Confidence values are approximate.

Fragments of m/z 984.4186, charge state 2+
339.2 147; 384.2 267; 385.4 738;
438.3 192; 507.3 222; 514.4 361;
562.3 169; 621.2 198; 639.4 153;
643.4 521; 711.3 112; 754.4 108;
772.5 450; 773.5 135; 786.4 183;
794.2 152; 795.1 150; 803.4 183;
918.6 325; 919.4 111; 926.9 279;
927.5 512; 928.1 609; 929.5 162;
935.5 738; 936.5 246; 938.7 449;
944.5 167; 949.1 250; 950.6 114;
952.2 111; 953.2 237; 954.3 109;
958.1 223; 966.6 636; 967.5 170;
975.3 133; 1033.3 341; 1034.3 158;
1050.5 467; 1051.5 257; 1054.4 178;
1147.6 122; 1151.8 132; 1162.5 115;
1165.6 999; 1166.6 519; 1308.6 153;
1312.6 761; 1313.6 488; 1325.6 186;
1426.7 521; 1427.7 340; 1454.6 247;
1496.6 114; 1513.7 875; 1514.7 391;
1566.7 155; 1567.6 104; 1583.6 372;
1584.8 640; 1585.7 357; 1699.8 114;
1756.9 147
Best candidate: [Carbamidomethyl]-GPGDASNFDDYEEEPLR - 0.75
Neutral mass: 1966.823 Da
What each peak is: {"385.4": "y3", "514.4": "y4", "643.4": "y5", "772.5": "y6", "935.5": "y7", "1050.5": "y8", "1165.6": "y9", "1312.6": "y10", "1426.7": "y11", "1513.7": "y12", "1584.8": "y13", "1699.8": "y14", "1756.9": "y15", "927.5": "y16^2", "384.2": "b4", "803.4": "b8", "1325.6": "b12", "1454.6": "b13", "1583.6": "b14", "754.4": "y6-18", "1147.6": "y9-18", "1496.6": "y12-17", "438.3": "b5-17", "639.4": "b7-17", "786.4": "b8-17", "1308.6": "b12-17", "1566.7": "b14-17", "975.3": "precursor-18^2", "773.5": "y6 iso1", "936.5": "y7 iso1", "1051.5": "y8 iso1", "1166.6": "y9 iso1", "1313.6": "y10 iso1", "1427.7": "y11 iso1", "1514.7": "y12 iso1", "1567.6": "b14-17 iso1", "1585.7": "y13 iso1"}

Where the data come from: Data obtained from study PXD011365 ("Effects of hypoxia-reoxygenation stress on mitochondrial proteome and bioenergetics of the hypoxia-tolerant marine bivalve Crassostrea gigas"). The sample was obtained from Magallana gigas. Gill mitochondria isolated; total proteins separated by 1D PAGE and in-gel trypsin digested (LTQ Orbitrap Classic), or phosphoproteins enriched with Pro-Q Diamond, short 1D PAGE cleanup, in-gel digestion, StageTips; C18 nanoLC, data-dependent CID MS/MS on LTQ Orbitrap Velos. Experimental condition: material: gill mitochondria; extract: phosphoprotein-enriched mitochondrial proteins. The digesting enzyme was trypsin. Fragmentation was carried out by CID. Fragments were measured at unit resolution, so match them within 0.5 m/z.